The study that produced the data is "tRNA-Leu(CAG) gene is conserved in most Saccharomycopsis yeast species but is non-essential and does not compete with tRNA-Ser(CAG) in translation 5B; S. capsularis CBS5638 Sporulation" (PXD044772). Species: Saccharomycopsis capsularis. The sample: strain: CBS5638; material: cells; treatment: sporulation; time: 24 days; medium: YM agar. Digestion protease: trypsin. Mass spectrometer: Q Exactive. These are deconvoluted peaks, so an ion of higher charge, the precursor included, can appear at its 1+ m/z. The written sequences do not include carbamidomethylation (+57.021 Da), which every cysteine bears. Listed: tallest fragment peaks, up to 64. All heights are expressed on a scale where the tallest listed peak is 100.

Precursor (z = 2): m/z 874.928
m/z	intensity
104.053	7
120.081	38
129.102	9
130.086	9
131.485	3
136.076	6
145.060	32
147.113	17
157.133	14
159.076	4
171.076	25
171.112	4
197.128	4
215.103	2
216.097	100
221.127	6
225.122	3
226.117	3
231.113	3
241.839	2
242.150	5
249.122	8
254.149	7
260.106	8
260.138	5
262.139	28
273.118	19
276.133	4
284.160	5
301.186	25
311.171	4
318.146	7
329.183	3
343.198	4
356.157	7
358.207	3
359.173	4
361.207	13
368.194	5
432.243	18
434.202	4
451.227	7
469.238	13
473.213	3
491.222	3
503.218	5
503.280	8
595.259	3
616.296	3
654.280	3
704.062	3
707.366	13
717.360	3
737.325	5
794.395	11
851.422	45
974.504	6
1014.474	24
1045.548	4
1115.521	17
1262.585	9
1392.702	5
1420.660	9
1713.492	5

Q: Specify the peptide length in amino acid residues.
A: 18 residues in total.

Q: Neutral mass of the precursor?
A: Computed: 1747.841 Da. Method: (m/z − 1.00728) × 2.

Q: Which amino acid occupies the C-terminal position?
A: That is lysine (K).

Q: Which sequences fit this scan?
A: SGAIGTFTYGSAFGAVDK
Reliability: 0.99
Other possibilities: none

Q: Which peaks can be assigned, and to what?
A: {"Imm-F": 120.08, "y(1)-H2O": 129.10, "y(1)-NH3": 130.09, "Imm-Y": 136.08, "b(2)": 145.06, "y(1)": 147.11, "internal GT": 159.08, "internal IG": 171.11, "internal VD": 215.10, "b(3)": 216.10, "internal TF-CO": 221.13, "internal TF-H2O": 231.11, "internal GAI": 242.15, "internal TF": 249.12, "y(2)": 262.14, "internal AFG": 276.13, "a(4)": 301.19, "b(4)-H2O": 311.17, "b(4)": 329.18, "y(3)-H2O": 343.20, "y(3)": 361.21, "b(5)-H2O": 368.19, "y(4)": 432.24, "b(6)-H2O": 469.24, "y(7)": 707.37, "b(8)-H2O": 717.36, "y(8)": 794.40, "y(9)": 851.42, "y(10)": 1014.47, "y(11)": 1115.52, "y(12)": 1262.59, "y(14)": 1420.66}

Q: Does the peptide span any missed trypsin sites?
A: Missed sites: 0.

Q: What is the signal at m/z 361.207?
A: Assignment for m/z 361.207: y(3), i.e. the last 3 residues (VDK), charge 1+.

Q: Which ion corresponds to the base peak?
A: The signal at m/z 216.097 is annotated b(3): the first 3 residues (SGA), charge 1+.